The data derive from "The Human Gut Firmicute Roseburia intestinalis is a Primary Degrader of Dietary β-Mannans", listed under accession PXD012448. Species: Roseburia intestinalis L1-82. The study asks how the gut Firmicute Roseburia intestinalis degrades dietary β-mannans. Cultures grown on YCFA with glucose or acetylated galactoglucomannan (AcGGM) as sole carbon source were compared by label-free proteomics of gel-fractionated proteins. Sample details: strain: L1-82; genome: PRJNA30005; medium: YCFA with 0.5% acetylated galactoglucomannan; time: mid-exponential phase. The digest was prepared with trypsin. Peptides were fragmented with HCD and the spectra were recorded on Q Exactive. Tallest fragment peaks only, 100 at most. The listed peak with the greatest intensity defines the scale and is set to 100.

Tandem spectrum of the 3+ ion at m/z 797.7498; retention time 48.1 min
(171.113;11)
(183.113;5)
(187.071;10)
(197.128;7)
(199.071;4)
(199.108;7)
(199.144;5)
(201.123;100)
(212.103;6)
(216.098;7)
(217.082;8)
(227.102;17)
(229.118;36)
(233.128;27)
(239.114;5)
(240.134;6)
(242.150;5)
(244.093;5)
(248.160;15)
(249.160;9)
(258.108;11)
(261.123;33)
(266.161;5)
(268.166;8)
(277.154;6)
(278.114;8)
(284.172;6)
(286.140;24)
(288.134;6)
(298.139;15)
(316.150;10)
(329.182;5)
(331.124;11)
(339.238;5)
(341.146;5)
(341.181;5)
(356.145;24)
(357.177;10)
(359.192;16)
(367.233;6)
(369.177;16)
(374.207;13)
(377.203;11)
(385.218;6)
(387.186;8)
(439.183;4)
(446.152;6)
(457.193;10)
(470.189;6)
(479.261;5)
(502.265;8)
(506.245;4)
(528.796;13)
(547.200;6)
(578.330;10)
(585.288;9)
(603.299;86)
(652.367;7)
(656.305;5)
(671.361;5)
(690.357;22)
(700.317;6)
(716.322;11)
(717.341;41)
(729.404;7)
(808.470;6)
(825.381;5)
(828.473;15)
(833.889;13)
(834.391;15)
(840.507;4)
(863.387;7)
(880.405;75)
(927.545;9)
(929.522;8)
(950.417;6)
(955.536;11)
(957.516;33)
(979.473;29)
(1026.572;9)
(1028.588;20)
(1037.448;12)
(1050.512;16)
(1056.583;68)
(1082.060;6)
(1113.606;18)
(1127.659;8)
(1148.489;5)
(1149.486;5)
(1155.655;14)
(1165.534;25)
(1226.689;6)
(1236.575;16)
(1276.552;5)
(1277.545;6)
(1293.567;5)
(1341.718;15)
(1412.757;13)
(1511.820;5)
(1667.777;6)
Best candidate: DLSAFRPGLVVADAVYNPEETK
Probability correct: 0.99
Modifications: none
Molecular formula: C107H167N27O35
Monoisotopic mass: 2390.2118 Da
Precursor mass error: +6.6 ppm
Intensity explained: 70%
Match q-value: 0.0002
Matched peaks: {"internal GL": 171.113, "internal AD": 187.071, "internal PE-CO": 199.108, "internal VV": 199.144, "a2": 201.123, "internal NP": 212.103, "internal PE": 227.102, "b2": 229.118, "y2": 248.160, "internal ADA": 258.108, "internal PGL": 268.166, "internal YN": 278.114, "internal VAD": 286.140, "b3-H2O": 298.139, "b3": 316.150, "internal NPE": 341.146, "internal PEE": 356.145, "internal VADA": 357.177, "y3-H2O": 359.192, "internal PGLV": 367.233, "b4-H2O": 369.177, "y3": 377.203, "b4": 387.186, "internal PEET": 457.193, "internal NPEE": 470.189, "b9++": 479.261, "y4": 506.245, "b10++": 528.796, "b11++": 578.330, "y5-H2O": 585.288, "y5": 603.299, "b13++": 671.361, "b6": 690.357, "y6-NH3": 700.317, "y6": 717.341, "y7": 880.405, "a9": 929.522, "b9": 957.516, "y8": 979.473, "a10": 1028.588, "y9": 1050.512, "b10": 1056.583, "y20++": 1082.060, "a11": 1127.659, "b11": 1155.655, "y10": 1165.534, "b12": 1226.689, "y11": 1236.575, "b13": 1341.718, "b14": 1412.757, "b15": 1511.820}